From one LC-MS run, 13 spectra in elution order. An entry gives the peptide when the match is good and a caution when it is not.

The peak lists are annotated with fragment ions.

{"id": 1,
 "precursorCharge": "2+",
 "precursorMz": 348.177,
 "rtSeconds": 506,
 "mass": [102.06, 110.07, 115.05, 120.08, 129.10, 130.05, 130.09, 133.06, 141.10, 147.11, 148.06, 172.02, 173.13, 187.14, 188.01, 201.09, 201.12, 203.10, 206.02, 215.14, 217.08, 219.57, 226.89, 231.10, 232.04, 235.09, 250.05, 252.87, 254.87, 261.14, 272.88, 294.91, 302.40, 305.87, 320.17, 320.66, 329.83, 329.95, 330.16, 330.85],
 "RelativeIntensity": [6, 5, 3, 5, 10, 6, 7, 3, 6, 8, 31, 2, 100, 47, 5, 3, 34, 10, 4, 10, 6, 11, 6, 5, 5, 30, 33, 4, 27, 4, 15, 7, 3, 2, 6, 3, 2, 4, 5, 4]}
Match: none found
Neutral mass: 694.339 Da

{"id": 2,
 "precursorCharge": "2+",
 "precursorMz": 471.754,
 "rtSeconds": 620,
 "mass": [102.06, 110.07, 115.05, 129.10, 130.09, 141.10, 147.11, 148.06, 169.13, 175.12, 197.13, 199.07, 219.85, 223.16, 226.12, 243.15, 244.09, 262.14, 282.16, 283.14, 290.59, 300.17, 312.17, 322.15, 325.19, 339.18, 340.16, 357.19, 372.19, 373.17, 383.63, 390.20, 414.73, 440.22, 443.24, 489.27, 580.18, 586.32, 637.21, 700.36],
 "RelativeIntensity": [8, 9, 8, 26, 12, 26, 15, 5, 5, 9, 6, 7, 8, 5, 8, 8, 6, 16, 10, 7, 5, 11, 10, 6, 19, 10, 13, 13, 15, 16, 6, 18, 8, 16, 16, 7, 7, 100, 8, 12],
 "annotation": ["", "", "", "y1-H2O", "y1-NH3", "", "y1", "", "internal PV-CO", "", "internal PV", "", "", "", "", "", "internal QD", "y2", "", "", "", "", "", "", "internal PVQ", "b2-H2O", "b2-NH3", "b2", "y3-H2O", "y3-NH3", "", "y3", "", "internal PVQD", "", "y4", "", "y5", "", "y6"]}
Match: K[GG]NPVQDK
Posterior probability: 0.99
Lower-ranked matches: none found
PTMs: a diglycine remnant of ubiquitin on K1
Calculated monoisotopic mass: 941.4930 Da
Share of listed intensity explained: 62%
Bonds covered: 6 of 6
Organism: Homo sapiens
Neutral mass: 941.493 Da

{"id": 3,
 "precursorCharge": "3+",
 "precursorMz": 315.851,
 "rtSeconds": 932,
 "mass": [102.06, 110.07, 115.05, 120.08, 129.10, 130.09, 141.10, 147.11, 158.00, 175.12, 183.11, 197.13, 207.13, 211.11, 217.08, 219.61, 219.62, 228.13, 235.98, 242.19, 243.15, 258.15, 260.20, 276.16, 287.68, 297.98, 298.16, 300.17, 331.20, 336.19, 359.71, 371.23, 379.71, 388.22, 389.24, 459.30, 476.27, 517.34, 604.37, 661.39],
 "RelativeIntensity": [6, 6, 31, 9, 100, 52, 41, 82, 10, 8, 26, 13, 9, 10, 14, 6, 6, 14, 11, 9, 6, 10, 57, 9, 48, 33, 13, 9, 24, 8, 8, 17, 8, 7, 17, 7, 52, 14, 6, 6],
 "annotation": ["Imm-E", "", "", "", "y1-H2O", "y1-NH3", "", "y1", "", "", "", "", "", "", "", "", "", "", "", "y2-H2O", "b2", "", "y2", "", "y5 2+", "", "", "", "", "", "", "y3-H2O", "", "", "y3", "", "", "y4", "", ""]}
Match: KNEGKELK
Posterior probability: 0.98
Lower-ranked matches: none found
PTMs: none
Calculated monoisotopic mass: 944.5291 Da
Share of listed intensity explained: 50%
Bonds covered: 6 of 7
Organism: Homo sapiens
Neutral mass: 944.531 Da

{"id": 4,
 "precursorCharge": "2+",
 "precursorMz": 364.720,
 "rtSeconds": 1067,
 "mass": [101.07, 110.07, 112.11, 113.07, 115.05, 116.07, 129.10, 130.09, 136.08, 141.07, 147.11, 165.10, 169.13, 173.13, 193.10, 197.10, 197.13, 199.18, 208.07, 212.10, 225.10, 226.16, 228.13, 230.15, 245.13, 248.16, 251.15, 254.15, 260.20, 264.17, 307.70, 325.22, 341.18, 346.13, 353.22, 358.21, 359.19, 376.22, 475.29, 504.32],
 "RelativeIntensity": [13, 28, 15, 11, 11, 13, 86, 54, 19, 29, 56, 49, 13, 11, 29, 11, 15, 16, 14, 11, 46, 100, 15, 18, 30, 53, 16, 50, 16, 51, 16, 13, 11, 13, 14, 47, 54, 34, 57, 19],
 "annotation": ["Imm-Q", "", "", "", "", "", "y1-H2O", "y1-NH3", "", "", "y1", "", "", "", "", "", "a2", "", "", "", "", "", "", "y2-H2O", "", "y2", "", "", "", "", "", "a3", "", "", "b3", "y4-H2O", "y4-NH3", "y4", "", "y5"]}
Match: [Gln->pyro-Glu]-QLKAGTK
Posterior probability: 0.65
Lower-ranked matches: none found
Neutral mass: 727.425 Da

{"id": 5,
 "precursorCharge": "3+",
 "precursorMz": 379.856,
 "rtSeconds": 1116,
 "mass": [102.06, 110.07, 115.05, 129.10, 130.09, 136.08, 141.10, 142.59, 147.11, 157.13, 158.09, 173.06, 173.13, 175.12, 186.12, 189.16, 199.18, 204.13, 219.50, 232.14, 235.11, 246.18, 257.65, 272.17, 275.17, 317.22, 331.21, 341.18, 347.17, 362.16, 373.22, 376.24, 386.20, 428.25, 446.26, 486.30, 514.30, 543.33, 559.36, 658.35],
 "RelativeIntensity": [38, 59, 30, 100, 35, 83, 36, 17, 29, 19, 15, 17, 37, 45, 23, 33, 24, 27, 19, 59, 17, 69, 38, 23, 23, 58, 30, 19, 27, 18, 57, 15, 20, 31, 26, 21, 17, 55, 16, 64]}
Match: unassigned
Neutral mass: 1136.546 Da

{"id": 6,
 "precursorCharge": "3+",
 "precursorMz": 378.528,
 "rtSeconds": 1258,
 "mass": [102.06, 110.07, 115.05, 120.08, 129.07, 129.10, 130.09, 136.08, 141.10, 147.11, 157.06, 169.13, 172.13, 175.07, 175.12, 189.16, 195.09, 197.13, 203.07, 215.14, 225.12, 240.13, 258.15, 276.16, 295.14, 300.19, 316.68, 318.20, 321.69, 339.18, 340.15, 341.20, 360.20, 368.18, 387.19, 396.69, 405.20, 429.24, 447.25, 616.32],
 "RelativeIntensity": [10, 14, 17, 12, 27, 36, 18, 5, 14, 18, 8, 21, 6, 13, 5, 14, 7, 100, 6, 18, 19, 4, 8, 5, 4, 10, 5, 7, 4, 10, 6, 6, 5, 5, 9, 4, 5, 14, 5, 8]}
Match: unassigned
Neutral mass: 1132.562 Da

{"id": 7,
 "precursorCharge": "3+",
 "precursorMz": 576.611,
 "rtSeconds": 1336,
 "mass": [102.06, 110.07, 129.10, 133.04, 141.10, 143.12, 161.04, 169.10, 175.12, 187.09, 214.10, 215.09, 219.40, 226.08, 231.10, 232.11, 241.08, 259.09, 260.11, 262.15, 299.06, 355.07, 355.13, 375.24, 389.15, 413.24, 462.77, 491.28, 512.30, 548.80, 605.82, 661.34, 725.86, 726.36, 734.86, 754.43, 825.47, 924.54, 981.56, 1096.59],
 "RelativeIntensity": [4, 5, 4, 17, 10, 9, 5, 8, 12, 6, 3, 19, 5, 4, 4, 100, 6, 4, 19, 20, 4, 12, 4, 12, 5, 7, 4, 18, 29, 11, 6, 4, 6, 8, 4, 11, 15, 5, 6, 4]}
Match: unknown
Neutral mass: 1726.811 Da

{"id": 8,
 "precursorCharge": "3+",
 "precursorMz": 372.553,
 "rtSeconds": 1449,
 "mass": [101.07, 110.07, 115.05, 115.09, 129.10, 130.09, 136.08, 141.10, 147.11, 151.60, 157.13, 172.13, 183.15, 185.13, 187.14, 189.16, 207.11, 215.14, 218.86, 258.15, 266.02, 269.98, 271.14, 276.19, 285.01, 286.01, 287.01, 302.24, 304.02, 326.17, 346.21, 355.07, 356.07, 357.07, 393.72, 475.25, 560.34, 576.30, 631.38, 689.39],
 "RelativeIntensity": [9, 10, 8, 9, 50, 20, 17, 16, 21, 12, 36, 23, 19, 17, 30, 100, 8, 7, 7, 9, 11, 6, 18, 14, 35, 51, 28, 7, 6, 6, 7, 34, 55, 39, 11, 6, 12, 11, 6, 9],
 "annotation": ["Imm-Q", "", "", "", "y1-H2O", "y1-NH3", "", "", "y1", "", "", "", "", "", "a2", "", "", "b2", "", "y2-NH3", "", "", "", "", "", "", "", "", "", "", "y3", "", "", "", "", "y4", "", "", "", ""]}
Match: TLK[GG]ALEAQK
Posterior probability: 0.75
Lower-ranked matches: none found
Neutral mass: 1114.637 Da

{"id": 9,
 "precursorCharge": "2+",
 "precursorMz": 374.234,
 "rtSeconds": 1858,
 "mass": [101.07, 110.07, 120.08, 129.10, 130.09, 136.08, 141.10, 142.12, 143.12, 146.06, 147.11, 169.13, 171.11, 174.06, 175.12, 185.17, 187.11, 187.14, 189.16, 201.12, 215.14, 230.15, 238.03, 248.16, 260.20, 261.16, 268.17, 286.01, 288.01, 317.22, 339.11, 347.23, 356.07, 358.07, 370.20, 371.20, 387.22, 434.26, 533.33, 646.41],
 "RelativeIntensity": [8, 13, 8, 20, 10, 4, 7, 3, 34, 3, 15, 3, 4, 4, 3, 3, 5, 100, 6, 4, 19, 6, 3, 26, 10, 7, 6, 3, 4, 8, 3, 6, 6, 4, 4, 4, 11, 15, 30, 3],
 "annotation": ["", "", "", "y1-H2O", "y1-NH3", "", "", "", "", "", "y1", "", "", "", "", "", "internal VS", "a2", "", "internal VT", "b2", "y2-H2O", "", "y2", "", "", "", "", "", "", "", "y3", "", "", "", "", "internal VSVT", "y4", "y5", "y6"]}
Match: TLVSVTK
Posterior probability: 0.95
Lower-ranked matches: none found
PTMs: none
Calculated monoisotopic mass: 746.4538 Da
Share of listed intensity explained: 62%
Bonds covered: 6 of 6
Neutral mass: 746.453 Da

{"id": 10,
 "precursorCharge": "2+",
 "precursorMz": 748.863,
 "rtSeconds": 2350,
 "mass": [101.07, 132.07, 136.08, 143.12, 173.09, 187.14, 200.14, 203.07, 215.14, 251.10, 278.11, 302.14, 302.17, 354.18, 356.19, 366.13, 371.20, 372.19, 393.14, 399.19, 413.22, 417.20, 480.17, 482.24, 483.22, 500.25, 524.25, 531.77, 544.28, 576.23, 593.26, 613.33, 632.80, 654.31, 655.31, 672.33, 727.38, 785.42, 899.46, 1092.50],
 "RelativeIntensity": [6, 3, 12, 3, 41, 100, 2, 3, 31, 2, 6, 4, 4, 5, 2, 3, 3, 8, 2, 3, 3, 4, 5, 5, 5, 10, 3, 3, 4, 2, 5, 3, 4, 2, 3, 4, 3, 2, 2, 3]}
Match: no peptide assigned
Neutral mass: 1495.711 Da

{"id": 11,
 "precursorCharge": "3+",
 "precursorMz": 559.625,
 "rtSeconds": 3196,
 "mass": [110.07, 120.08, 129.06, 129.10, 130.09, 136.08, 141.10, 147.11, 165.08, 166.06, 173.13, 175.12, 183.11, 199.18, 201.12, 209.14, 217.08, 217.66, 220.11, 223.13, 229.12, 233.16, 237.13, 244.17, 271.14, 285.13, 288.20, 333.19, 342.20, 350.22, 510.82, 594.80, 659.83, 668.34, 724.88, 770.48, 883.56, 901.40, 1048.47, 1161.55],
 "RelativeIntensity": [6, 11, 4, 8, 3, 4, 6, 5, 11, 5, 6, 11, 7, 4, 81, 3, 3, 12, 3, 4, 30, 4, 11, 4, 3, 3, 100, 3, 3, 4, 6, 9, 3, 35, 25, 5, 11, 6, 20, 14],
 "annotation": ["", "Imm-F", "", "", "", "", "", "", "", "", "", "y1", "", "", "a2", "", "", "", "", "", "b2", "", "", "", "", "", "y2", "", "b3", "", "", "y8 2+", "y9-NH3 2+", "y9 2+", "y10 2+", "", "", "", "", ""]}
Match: DLIFK[GG]EREEDLR
Posterior probability: 0.75
Lower-ranked matches: none found
Neutral mass: 1675.853 Da

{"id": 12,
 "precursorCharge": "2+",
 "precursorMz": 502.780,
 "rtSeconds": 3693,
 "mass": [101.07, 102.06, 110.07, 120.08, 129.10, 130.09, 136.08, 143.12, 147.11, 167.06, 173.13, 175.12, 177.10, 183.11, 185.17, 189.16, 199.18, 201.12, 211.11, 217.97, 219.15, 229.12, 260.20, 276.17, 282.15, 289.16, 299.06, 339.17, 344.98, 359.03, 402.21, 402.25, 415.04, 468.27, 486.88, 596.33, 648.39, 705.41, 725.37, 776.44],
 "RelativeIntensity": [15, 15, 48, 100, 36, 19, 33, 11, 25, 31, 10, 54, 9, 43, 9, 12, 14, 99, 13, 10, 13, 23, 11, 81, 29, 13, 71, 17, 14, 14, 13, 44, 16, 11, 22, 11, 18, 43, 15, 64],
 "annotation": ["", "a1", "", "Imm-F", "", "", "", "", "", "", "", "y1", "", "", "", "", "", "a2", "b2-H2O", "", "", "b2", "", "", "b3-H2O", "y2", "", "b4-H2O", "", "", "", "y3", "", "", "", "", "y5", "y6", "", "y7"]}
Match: EVAGFVLNR
Posterior probability: 0.95
Lower-ranked matches: none found
PTMs: none
Calculated monoisotopic mass: 1003.5451 Da
Share of listed intensity explained: 46%
Bonds covered: 6 of 8
Organism: Homo sapiens
Neutral mass: 1003.545 Da

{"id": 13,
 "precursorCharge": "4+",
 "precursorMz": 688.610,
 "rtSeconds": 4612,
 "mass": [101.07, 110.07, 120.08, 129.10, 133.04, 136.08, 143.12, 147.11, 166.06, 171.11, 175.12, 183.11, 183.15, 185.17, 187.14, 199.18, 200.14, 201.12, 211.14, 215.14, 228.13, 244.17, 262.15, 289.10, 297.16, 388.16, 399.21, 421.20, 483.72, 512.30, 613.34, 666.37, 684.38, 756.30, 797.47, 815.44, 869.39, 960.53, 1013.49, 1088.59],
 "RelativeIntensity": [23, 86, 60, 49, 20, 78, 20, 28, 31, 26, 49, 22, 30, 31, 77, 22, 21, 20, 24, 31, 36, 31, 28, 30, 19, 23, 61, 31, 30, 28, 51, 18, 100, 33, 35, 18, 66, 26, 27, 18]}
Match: none found
Neutral mass: 2750.411 Da

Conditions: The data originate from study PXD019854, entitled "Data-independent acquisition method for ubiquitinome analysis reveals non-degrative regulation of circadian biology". The specimen is from Homo sapiens. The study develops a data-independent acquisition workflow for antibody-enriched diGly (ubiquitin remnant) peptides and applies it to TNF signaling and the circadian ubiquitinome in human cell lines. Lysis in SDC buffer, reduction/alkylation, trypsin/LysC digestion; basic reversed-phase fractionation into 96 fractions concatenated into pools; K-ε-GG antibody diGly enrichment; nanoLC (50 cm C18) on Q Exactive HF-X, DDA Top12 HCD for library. Sample details: strain: U2OS; material: cells; treatment: MG132 (proteasome inhibitor); dose: 10 µM; time: 4 h; medium: DMEM with 10% fetal bovine serum; extract: diGly (K-ε-GG) antibody enrichment; fraction: pool P2. Peptides were produced with trypsin as the protease. Fragmentation was carried out by HCD.